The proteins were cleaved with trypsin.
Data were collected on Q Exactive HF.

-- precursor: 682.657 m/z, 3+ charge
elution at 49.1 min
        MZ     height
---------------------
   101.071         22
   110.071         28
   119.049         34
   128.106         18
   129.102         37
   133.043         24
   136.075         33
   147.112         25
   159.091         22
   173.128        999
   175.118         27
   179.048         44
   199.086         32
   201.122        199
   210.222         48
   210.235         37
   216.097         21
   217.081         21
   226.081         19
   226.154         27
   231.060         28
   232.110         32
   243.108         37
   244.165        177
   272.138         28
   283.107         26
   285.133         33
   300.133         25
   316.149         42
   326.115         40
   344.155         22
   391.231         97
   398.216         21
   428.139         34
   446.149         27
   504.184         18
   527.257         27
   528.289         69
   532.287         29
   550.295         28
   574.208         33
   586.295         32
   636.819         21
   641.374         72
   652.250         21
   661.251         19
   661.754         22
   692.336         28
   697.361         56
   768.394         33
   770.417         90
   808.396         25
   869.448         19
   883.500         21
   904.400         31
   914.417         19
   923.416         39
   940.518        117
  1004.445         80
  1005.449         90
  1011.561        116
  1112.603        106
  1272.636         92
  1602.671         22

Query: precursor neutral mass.
Evaluating 3 × (m/z − 1.00728) gives 2044.949 Da.

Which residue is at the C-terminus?
That is lysine (K).

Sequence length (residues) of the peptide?
It contains 18 residues.

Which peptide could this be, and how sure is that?
SLDDTNQC[+57.0215]TAGIEIHFPK - 99%

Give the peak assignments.
immonium Q	101.07
immonium H	110.07
y1-H2O	129.10
immonium C(cam)	133.04
y1	147.11
a2	173.13
b2	201.12
int TN	216.10
int DT	217.08
y2-H2O	226.15
int DD	231.06
int NQ	243.11
y2	244.17
int HF	285.13
b3	316.15
int TNQ	344.16
y3	391.23
int IHF	398.22
int DDTN	446.15
int TNQC[+57.0215]	504.18
int EIHF	527.26
y4	528.29
y11++	636.82
y5	641.37
y12-NH3++	692.34
y6	770.42
y14++	808.40
y7	883.50
y16-H2O++	914.42
y16++	923.42
y8	940.52
y9	1011.56
y10	1112.60
y11	1272.64